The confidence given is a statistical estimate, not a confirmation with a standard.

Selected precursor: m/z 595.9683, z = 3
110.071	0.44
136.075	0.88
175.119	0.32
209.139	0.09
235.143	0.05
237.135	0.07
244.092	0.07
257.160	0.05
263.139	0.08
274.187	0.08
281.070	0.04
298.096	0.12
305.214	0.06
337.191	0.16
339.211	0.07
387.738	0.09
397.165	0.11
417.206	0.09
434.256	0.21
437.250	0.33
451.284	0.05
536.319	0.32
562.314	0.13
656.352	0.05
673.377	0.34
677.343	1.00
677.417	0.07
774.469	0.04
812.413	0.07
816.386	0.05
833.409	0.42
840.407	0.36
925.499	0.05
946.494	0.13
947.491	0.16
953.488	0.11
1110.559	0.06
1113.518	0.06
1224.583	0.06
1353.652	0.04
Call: [+304.2071]-EQDYLC[+57.0215]HVYVR, almost certain, 99%
Chemical formula: C73[13C]7H121N19[15N]2O23S; Calculated monoisotopic mass: 1784.8840 Da; Precursor mass error: -0.5 ppm; Matched intensity: 93%; Cleavages seen: 10 of 10; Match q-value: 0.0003; Protein: Synaptobrevin homolog YKT6 (YKT6, O15498); Location: 61-71; Neutral mass: 1784.883 Da
Ions assigned: 110.071 imm H, 136.075 imm Y, 175.119 y1, 209.139 int HV-CO, 235.143 int VY-CO, 237.135 int HV, 244.092 int QD, 257.160 y2-NH3, 263.139 int VY, 274.187 y2, 298.096 int C[+57.0215]H, 305.214 intact tag, 337.191 y5++, 397.165 int C[+57.0215]HV, 417.206 y6++, 434.256 b1, 437.250 y3, 536.319 y4, 562.314 b2, 656.352 y5-NH3, 673.377 y5, 677.343 b3, 812.413 a4, 816.386 y6-NH3, 833.409 y6, 840.407 b4, 925.499 a5, 946.494 y7, 947.491 y7 isotope, 953.488 b5, 1113.518 b6, 1224.583 y9

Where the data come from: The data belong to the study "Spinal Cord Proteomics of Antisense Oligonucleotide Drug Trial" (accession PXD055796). Organism: Homo sapiens. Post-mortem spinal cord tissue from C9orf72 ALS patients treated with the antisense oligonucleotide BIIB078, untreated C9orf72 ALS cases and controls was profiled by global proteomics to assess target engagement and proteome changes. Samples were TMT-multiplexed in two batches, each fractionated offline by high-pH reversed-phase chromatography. Sample details: run type: fraction series; material: spinal cord tissue; extract: high-pH reversed-phase peptide fraction; fraction: 62. enzyme=trypsin. Instrument: Orbitrap Astral (fragmentation by HCD).